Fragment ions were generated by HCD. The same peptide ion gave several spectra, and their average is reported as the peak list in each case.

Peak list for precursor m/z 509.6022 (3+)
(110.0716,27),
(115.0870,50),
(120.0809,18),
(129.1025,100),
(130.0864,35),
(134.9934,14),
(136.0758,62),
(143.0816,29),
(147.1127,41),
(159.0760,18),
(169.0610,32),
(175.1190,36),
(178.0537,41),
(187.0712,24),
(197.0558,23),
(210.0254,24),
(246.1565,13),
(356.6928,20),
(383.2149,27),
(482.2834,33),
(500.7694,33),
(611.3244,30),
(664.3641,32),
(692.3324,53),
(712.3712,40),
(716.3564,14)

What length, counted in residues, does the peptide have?
14 amino acid residues.

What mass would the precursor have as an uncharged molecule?
Result 1525.785 Da; calc: (m/z − 1.00728) × 3.

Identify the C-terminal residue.
R, arginine.

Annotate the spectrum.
{"175.1190": "y1", "246.1565": "y2", "383.2149": "y3", "482.2834": "y4", "611.3244": "y5", "712.3712": "y6", "356.6928": "y6(2+)", "187.0712": "b2", "716.3564": "b7", "169.0610": "b2-18", "159.0760": "a2", "110.0716": "H immonium"}

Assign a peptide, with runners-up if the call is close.
GESKNISVTEVHAR, 0.99

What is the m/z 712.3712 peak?
The annotation at m/z 712.3712 is y6, which stands for the last 6 residues (TEVHAR), charge 1+.

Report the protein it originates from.
Chaperone SurA (surA, P0ABZ6), residues 275 to 288.

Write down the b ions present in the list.
b2 and b7.

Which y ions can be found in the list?
y1, y2, y3, y4, y5 and y6.